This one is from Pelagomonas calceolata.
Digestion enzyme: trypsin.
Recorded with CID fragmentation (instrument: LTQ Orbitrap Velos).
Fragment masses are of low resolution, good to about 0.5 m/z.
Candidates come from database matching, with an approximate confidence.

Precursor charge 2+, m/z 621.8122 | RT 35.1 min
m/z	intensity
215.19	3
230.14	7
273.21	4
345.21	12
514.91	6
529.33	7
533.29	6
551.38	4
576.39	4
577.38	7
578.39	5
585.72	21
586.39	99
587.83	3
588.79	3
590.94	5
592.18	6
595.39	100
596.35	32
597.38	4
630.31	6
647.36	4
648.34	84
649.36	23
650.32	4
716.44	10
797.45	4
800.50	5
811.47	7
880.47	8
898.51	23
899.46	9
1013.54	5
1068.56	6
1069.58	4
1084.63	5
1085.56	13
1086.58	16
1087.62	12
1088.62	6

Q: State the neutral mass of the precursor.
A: Subtract 1.00728 from the m/z and multiply the result by 2: 1241.610 Da.

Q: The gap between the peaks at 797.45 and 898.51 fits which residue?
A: Taking the difference yields 101.06, in agreement with threonine (T), residue mass 101.05.

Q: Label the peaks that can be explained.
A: y5 at 595.39, y7 +SD at 797.45, y8 +T at 898.51, b3 +[+229.1629]-DTS at 533.29, b4 +D at 648.34, b5 +Y at 811.47, b8 +SIG at 1068.56, y2-NH3 at 215.19, y5-H2O at 577.38, b4-H2O at 630.31, b1 or y3 at 345.21, b6-H2O or y8-H2O at 880.47, y5 isotope at 596.35, b4 isotope at 649.36, y8 isotope at 899.46, b8 isotope at 1069.58

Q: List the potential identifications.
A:
  [+229.1629]-DTSDYSIGR (confidence 99%)

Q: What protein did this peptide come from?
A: Uncharacterized protein (PECAL_3P12240, A0A8J2X268), residues 2658 to 2666; number of other genes with the same peptide: 1.